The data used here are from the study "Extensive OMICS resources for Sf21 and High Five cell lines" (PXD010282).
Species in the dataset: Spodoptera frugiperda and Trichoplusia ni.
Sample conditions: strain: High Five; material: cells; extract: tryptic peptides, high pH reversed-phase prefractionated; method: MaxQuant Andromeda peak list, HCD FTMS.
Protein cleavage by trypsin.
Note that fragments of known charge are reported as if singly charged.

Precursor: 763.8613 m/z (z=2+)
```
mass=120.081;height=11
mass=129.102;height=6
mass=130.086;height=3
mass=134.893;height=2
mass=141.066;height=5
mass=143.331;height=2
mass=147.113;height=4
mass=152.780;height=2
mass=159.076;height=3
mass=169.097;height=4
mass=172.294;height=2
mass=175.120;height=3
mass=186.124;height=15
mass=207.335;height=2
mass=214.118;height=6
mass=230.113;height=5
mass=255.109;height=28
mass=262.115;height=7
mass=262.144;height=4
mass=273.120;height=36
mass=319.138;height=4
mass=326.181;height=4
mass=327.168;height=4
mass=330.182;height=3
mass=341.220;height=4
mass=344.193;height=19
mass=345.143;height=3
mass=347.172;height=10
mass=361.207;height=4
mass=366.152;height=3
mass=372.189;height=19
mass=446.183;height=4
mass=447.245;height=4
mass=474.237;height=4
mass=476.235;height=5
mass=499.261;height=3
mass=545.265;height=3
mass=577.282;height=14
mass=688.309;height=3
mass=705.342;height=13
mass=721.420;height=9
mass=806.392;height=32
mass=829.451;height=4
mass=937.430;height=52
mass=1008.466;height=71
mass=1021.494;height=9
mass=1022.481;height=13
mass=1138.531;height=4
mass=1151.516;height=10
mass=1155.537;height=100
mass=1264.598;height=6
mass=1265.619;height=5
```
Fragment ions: 1155.537 -> y10, 1008.466 -> y9, 937.430 -> y8, 273.120 -> b3, 806.392 -> y7, 255.109 -> b3-H2O, 372.189 -> b4, 344.193 -> a4, 186.124 -> internal NV-CO, 577.282 -> y5, 705.342 -> y6, 120.081 -> Imm-F, 214.118 -> internal NV, 129.102 -> y1-H2O, 230.113 -> internal TQ, 141.066 -> b2-H2O, 476.235 -> y4, 361.207 -> y3, 147.113 -> y1, 159.076 -> b2, 345.143 -> internal QTD, 688.309 -> y6-NH3, 130.086 -> y1-NH3
Proposed peptide: GTNVFAMTQTDVDK
Reliability: 99%
Modified residues: none
Molecular formula: C64H103N17O24S
Precursor error: -0.1 ppm
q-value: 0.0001
Observed mass: 1525.708 Da
Order not shown by the fragments: G1-T2, V12-D13